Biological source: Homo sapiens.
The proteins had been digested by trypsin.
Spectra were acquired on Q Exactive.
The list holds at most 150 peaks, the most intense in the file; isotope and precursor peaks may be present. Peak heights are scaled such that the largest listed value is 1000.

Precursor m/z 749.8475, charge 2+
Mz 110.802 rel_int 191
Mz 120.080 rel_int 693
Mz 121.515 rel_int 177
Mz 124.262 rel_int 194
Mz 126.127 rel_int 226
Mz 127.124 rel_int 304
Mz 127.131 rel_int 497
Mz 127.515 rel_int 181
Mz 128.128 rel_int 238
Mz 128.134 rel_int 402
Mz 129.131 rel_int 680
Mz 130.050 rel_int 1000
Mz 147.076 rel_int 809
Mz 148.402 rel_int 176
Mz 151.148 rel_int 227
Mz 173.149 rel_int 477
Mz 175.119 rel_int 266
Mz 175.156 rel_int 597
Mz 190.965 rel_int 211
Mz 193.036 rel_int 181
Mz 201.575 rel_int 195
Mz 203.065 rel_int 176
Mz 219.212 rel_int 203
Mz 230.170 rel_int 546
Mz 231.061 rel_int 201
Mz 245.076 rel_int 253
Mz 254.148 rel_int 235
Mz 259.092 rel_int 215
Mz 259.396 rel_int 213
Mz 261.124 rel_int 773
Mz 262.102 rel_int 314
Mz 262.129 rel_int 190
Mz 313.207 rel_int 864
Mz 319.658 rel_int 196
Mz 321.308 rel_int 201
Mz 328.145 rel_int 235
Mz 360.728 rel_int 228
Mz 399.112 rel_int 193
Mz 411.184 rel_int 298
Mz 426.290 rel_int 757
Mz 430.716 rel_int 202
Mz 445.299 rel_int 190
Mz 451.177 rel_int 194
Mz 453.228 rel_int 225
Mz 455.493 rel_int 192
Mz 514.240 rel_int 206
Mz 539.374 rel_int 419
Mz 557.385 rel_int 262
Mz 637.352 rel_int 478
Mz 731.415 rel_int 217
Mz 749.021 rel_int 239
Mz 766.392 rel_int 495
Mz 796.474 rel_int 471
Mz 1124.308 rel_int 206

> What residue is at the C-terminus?
Glutamine, Q.

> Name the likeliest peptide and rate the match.
* [+229.1629]-T[+79.9663]LLEQLDDDQ 99%

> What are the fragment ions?
reporter ion (126.127); reporter ion (127.124); reporter ion (127.131); reporter ion (128.128); reporter ion (128.134); reporter ion (129.131); y_1 (147.076); intact tag (230.170); y_2-NH3 (245.076); y_2 (262.102); b_1 (411.184); b_2-H3PO4 (426.290); b_3-H3PO4 (539.374); b_3 (637.352); b_4 (766.392); b_5-H3PO4 (796.474)

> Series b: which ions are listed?
b1, b3 and b4.

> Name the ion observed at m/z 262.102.
m/z 262.102 is y_2: the last 2 residues (DQ), charge 1+.